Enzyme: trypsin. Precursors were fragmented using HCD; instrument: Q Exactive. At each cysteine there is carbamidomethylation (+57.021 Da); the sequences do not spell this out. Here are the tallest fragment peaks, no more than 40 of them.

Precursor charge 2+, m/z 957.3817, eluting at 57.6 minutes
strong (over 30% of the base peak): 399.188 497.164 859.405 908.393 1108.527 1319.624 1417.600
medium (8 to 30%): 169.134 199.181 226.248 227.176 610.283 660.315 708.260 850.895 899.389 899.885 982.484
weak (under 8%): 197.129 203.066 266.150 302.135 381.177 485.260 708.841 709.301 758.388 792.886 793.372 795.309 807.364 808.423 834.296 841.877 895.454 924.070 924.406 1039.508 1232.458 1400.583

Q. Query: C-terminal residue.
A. That is aspartate (D).

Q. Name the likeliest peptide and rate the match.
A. LIEEVSHSSGS(ph)PNPVS(ph)D, 99%

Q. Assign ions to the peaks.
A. 169.134: internal PV-CO | 197.129: internal PV | 199.181: a2 | 203.066: y2-H3PO4 | 227.176: b2 | 302.135: y3-H3PO4 | 399.188: y4-H3PO4 | 485.260: b4 | 497.164: y4 | 610.283: y6-H3PO4 | 660.315: b13-H3PO4++ | 708.260: y6 | 708.841: b14-H3PO4++ | 709.301: b13++ | 795.309: y15-H3PO4++ | 807.364: b15++ | 808.423: b7 | 834.296: y8-H3PO4 | 841.877: b16-H3PO4++ | 895.454: b8 | 908.393: precursor-H3PO4++ | 982.484: b9 | 1039.508: b10 | 1108.527: b11-H3PO4 | 1232.458: y12-H3PO4 | 1319.624: b13-H3PO4 | 1400.583: b13-NH3 | 1417.600: b13

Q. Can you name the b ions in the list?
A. b2, b4, b7, b8, b9, b10, b13 and b15.